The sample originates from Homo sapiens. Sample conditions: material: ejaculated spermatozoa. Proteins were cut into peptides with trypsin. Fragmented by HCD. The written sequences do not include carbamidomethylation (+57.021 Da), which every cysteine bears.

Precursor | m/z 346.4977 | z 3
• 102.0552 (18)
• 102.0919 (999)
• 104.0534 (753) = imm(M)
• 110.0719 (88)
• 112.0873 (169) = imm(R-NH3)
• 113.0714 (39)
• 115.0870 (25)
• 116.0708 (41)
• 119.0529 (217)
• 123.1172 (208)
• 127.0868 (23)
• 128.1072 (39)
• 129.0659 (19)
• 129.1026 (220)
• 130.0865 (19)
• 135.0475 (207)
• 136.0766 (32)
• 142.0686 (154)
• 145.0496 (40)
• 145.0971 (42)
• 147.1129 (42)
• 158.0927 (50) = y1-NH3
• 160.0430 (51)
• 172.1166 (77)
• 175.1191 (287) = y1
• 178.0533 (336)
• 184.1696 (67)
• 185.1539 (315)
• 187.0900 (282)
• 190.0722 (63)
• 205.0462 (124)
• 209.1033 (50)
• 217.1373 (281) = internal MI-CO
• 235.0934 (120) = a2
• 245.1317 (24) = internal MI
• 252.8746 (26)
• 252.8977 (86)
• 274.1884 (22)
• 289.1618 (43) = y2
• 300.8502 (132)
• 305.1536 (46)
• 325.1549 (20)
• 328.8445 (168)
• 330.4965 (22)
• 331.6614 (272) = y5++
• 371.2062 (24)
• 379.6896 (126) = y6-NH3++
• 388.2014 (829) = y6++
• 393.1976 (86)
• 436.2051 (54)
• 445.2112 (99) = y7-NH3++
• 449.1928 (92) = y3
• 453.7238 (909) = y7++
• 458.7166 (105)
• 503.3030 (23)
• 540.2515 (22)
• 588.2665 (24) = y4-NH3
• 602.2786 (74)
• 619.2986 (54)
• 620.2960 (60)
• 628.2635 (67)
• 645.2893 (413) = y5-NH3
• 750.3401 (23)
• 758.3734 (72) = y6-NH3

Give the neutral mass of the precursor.
1036.471 Da; that is (m/z − 1.00728) times 3.

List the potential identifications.
MMIGRCNR (99%)